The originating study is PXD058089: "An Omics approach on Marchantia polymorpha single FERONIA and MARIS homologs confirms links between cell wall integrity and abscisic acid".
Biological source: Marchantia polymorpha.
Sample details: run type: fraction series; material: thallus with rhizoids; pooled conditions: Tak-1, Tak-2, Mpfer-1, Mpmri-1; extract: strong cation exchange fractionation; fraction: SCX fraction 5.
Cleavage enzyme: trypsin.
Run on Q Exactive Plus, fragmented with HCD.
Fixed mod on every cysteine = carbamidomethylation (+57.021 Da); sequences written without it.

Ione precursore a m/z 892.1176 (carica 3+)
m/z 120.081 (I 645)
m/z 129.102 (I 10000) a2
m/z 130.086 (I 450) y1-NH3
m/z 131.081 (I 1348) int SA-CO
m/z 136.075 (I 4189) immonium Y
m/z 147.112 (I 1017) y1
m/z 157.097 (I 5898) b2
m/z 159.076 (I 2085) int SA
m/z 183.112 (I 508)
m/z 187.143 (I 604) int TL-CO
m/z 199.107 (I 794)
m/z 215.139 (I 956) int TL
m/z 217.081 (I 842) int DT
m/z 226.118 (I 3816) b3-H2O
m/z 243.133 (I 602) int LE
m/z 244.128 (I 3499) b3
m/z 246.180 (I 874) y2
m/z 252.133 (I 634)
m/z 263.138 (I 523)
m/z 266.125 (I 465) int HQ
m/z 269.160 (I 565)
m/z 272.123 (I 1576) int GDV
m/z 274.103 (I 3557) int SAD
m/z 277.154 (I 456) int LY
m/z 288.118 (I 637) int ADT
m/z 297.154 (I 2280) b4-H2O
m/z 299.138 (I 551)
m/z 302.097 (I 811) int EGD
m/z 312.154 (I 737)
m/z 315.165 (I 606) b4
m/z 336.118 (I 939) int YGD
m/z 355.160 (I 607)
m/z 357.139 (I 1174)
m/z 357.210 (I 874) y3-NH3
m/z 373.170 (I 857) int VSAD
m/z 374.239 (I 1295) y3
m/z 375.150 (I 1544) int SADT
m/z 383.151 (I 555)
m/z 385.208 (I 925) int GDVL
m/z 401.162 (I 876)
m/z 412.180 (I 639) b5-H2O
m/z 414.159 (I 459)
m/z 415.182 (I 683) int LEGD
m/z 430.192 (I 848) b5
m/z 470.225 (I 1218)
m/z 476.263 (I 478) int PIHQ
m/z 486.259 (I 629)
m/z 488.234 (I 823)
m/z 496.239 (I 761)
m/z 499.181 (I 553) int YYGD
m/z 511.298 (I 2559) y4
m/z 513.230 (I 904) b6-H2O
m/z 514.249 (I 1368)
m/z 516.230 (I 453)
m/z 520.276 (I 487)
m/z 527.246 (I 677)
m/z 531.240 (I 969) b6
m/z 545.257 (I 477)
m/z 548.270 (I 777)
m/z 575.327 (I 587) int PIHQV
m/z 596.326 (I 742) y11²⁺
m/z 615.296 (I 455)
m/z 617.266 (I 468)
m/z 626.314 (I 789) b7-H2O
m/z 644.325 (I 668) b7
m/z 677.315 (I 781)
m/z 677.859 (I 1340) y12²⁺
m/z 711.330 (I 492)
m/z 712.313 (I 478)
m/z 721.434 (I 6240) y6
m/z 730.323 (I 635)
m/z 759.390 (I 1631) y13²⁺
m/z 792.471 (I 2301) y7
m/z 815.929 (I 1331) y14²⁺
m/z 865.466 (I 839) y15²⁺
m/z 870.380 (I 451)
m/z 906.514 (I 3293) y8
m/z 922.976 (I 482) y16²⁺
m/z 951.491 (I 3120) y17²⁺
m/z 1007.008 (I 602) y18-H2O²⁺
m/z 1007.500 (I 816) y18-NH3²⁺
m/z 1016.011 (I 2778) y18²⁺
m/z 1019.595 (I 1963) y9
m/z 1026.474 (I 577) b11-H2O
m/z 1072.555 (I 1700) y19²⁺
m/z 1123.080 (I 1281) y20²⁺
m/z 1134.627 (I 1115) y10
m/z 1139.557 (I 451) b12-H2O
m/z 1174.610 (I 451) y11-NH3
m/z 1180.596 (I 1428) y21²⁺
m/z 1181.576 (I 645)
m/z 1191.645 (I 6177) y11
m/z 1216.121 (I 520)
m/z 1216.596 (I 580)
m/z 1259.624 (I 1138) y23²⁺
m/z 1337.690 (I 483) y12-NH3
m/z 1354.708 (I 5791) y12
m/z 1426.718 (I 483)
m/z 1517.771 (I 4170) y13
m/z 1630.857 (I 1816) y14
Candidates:
- GVSADTLEGDVLYYGDINAPIHQVK | confident
Modified residues: none
Monoisotopic mass: 2673.3286 Da
Error: +0.9 ppm
Cleavages seen: 22 of 24
Residues the ladder does not order: G1-V2, P20-I21